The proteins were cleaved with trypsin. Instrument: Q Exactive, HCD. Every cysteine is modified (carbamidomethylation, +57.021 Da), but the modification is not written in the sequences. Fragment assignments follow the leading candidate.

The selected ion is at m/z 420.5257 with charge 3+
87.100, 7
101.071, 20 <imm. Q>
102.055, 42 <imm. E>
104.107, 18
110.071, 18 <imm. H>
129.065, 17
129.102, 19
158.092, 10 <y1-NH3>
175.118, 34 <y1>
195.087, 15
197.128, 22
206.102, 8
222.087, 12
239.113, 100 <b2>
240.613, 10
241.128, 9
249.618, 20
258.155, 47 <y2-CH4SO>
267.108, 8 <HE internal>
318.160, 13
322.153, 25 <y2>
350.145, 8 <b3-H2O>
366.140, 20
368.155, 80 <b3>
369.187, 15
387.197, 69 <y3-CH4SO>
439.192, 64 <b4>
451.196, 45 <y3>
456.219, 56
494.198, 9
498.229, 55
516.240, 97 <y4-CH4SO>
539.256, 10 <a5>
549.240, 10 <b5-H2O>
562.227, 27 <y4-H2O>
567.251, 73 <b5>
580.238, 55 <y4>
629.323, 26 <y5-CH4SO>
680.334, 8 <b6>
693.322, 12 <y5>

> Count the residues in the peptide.
10 amino acid residues.

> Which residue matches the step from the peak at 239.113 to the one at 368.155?
A difference of 129.042 is observed; it matches glutamate (E), residue mass 129.043.

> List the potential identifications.
THEAQIQ(+0.98)EM(+15.99)R (99%)